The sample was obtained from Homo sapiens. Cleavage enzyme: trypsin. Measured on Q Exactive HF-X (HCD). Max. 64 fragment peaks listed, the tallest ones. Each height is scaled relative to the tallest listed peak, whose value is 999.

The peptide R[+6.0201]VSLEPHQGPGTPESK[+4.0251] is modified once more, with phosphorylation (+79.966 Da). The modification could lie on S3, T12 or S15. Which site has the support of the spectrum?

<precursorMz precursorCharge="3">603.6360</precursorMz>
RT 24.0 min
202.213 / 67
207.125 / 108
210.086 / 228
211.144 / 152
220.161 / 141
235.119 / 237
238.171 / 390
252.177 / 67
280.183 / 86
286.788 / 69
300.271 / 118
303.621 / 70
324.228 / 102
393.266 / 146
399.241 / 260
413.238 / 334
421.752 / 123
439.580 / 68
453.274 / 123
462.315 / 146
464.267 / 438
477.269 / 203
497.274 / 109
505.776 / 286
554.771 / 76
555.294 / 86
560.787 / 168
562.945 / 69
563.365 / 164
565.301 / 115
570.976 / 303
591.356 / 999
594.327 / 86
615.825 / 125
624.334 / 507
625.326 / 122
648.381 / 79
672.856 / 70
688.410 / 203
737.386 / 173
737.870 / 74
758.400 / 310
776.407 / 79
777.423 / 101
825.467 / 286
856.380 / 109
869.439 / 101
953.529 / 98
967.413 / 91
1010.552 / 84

y2 at 238.171 and y4 at 464.267: consistent with T12, not with S15. The observation of b7^2 at 413.238, b9^2 at 505.776 and b5 at 591.356 is consistent with T12 and inconsistent with S3. Modified at T12: R[+6.0201]VSLEPHQGPGT[+79.9663]PESK[+4.0251].

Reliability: secure
Peak identities:
238.17 → y2
464.27 → y4
856.38 → y8
462.32 → b4
591.36 → b5
688.41 → b6
825.47 → b7
413.24 → b7^2
953.53 → b8
477.27 → b8^2
1010.55 → b9
505.78 → b9^2
220.16 → y2-18
758.40 → y8-98
967.41 → y9-17
560.79 → y11-98^2
624.33 → b12-98^2
672.86 → b13-98^2
737.39 → b14-98^2
563.37 → a5
570.98 → parent-98^3
207.13 → int. PH-28
235.12 → int. PH